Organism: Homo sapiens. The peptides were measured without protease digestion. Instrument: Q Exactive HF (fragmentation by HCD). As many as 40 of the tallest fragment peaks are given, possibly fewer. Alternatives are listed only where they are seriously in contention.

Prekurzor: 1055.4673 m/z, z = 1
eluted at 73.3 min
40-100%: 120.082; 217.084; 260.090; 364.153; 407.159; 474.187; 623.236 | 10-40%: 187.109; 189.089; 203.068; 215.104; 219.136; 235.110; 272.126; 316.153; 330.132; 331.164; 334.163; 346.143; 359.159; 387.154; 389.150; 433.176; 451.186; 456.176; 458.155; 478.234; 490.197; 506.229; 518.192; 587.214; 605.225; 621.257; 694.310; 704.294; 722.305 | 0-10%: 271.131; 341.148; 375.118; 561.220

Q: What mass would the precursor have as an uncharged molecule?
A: It is 1054.460 Da, since (m/z − 1.00728) × 1 gives that value.

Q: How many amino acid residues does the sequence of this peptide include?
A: It contains 10 residues.

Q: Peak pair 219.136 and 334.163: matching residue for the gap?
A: Observed 115.027, residue mass 115.027, matched to aspartate (D).

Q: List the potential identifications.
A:
  SEFSGDVDSL (almost certain, 99%)

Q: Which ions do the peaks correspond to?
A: 120.08 immonium F, 189.09 a2, 217.08 b2, 219.14 y2, 260.09 internal SGD, 272.13 internal GDV, 316.15 y3-H2O, 330.13 internal DVD, 334.16 y3, 359.16 internal SGDV, 364.15 b3, 387.15 internal GDVD, 407.16 internal FSGD, 451.19 b4, 490.20 b5-H2O, 605.23 b6-H2O, 623.24 b6, 694.31 a7, 704.29 b7-H2O, 722.31 b7

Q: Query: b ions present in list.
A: b2, b3, b4, b6 and b7.

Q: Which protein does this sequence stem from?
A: Cold shock domain-containing protein E1 (CSDE1, O75534), residues 547 to 556.

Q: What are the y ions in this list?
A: y2 and y3.

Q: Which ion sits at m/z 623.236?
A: m/z 623.236 is b6: the first 6 residues (SEFSGD), charge 1+.